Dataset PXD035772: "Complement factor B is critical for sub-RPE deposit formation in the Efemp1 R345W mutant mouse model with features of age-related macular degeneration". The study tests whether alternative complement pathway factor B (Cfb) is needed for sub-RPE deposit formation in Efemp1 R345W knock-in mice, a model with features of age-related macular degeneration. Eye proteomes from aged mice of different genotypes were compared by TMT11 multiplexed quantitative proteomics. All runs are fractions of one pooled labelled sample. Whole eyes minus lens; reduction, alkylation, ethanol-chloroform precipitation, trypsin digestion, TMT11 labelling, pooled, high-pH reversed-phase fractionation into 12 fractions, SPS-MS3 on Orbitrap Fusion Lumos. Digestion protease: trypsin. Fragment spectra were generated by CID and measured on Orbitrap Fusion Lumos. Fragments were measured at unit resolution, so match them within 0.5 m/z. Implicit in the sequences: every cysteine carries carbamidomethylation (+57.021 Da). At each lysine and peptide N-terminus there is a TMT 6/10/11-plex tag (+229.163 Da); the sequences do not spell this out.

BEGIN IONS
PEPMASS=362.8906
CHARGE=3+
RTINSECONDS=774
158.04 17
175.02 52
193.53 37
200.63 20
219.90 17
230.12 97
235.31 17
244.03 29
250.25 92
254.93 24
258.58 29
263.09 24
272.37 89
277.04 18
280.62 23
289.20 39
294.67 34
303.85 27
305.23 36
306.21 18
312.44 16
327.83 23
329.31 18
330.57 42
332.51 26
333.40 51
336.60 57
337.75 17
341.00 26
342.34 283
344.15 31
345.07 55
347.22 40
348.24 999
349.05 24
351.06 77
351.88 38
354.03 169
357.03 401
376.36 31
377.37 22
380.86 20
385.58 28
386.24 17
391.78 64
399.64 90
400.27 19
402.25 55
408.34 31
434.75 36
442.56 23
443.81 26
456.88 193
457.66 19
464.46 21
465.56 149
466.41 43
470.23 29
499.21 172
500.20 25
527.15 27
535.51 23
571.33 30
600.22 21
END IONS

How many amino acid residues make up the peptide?
Number of residues: 7.

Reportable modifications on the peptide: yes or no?
No.

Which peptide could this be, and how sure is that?
#1 RTTPLNR (prob. 0.99)

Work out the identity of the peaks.
y1 at 175.02; y2 at 289.20; y3 at 402.25; y4 at 499.21; y4 2+ at 250.25; y5 at 600.22; b5 2+ at 399.64; b6 2+ at 456.88; y6-H2O 2+ at 342.34; prec-H2O 3+ at 357.03; y4 isotope at 500.20

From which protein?
Exportin-7 (Xpo7, Q9EPK7), residues 957 to 963.

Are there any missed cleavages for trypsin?
The number of missed sites is 1: after R1.

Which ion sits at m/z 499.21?
It is y4 at m/z 499.21: the last 4 residues (PLNR), charge 1+.